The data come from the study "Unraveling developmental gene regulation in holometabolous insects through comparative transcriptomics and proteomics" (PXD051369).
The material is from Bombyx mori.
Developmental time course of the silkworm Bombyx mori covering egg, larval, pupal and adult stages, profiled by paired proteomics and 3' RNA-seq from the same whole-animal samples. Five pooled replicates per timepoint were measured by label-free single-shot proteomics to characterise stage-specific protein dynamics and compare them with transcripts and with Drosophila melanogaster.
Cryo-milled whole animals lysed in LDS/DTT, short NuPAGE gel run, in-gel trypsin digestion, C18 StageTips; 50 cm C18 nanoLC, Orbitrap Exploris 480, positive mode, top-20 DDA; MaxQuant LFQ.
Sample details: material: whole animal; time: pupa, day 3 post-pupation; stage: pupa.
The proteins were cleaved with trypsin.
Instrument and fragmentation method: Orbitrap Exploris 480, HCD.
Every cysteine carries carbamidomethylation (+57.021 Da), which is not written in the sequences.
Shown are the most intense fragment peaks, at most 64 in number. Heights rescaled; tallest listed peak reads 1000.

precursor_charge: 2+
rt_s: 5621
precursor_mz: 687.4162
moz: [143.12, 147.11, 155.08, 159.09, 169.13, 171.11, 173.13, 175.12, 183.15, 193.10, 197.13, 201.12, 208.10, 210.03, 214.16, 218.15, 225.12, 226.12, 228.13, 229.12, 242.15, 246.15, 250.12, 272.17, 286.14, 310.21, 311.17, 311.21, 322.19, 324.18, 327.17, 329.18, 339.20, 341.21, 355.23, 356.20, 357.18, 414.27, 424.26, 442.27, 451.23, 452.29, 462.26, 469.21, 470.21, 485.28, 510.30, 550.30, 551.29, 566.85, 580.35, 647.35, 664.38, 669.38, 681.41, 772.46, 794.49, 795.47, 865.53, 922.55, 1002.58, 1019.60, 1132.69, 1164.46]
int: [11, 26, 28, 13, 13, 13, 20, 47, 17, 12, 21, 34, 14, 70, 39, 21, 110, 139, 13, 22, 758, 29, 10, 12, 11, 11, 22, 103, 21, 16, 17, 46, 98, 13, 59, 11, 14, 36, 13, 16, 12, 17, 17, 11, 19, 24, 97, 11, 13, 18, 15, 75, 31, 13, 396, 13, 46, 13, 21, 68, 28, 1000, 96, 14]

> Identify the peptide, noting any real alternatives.
LQIPGAIPVGGPVR (prob. 99%)

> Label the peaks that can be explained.
internal-PG at 155.08; internal-PV-CO at 169.13; y1 at 175.12; internal-PV at 197.13; a2 at 214.16; b2-NH3 at 225.12; internal-PGA at 226.12; b2 at 242.15; internal-IPV at 310.21; internal-PVGG at 311.17; internal-QIP at 339.20; y7++ at 341.21; b3 at 355.23; b4 at 452.29; y5 at 485.28; y11++ at 510.30; y12++ at 566.85; b6 at 580.35; y7-NH3 at 664.38; y7 at 681.41; y8 at 794.49; y9 at 865.53; y10 at 922.55; y11-NH3 at 1002.58; y11 at 1019.60; y12 at 1132.69

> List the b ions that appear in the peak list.
b2, b3, b4 and b6.